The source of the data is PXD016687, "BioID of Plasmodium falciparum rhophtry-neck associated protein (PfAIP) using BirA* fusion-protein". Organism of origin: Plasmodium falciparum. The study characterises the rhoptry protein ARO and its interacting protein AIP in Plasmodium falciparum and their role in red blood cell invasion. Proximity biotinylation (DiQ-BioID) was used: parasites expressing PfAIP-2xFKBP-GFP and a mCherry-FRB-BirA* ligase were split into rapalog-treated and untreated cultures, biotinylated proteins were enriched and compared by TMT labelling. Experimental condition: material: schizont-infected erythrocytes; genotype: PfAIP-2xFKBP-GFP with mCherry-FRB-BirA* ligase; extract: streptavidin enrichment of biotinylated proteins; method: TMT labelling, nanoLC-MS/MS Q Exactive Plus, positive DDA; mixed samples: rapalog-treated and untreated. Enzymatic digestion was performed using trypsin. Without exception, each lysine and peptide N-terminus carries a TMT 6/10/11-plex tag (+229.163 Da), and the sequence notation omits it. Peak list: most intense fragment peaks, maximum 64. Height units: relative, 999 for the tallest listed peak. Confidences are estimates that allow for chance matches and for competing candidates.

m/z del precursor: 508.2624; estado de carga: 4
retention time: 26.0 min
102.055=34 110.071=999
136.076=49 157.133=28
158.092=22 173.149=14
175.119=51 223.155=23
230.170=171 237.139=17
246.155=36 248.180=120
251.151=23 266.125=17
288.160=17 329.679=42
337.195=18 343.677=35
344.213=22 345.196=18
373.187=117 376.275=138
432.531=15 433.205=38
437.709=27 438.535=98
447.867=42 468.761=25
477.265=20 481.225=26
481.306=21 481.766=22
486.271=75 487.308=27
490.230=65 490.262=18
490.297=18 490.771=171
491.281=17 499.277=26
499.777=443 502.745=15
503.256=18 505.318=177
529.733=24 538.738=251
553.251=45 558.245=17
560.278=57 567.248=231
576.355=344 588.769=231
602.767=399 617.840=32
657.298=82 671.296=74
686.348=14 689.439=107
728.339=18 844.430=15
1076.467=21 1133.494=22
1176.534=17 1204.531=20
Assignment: DREDESN(+0.98)GAHLAEK (confidence 0.99)
Modified residues: deamidation on N7
Elemental formula: C78[13C]8H138N22[15N]2O32
Share of listed intensity explained: 62%
Backbone bonds with an ion: 12 of 13
From protein: COPI associated protein (PF3D7_1409400, Q8IM01)
Residues: 13-26
Organism: Plasmodium falciparum
Measured neutral mass: 2029.020 Da
Identified fragments:
- imm E, 102.055
- imm H, 110.071
- cleaved tag, 230.170
- b2(2+), 251.151
- int. GAH, 266.125
- b1, 345.196
- b4(2+), 373.187
- y1, 376.275
- b5(2+), 437.709
- b10(3+), 447.867
- b6(2+), 481.225
- y2-H2O, 487.308
- y2, 505.318
- b7-H2O(2+), 529.733
- b7(2+), 538.738
- b8-H2O(2+), 558.245
- b8(2+), 567.248
- y3, 576.355
- b9(2+), 602.767
- b10(2+), 671.296
- y4, 689.439
- b4-NH3, 728.339
- b7, 1076.467
- b8, 1133.494
- a9, 1176.534
- b9, 1204.531